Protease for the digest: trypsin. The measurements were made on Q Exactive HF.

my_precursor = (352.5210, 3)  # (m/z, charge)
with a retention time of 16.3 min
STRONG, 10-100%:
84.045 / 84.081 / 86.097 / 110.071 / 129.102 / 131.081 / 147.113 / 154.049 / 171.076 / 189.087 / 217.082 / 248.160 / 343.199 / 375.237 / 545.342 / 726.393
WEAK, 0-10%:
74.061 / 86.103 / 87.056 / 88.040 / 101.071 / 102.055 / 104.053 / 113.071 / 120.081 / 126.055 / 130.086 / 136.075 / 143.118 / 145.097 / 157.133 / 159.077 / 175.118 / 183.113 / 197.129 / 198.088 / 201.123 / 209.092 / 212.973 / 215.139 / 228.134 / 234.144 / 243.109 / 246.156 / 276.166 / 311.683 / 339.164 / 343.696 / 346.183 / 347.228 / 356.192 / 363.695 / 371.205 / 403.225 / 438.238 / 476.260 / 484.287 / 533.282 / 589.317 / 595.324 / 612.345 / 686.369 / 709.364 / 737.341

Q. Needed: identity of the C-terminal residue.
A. K, that is, lysine.

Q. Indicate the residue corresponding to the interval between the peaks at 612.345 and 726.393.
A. A gap of 114.048 fits asparagine (N), residue mass 114.043.

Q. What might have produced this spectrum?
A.
#1 SEINQLHSK [high]

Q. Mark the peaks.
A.
y1++	74.06
imm E-H2O	84.05
imm K-NH3	84.08
imm L/I	86.10
imm N	87.06
imm Q	101.07
imm E	102.06
imm H	110.07
y1-H2O	129.10
y1-NH3	130.09
y1	147.11
a2	189.09
b2	217.08
internal IN	228.13
y2	234.14
internal NQ	243.11
internal INQ	356.19
y6++	363.70
y3	371.21
y4	484.29
y5-NH3	595.32
y5	612.35
y6-NH3	709.36
y6	726.39

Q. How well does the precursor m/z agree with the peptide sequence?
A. Against the calculated m/z of 352.5209, the error is +0.4 ppm.

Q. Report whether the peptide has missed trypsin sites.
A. No, none.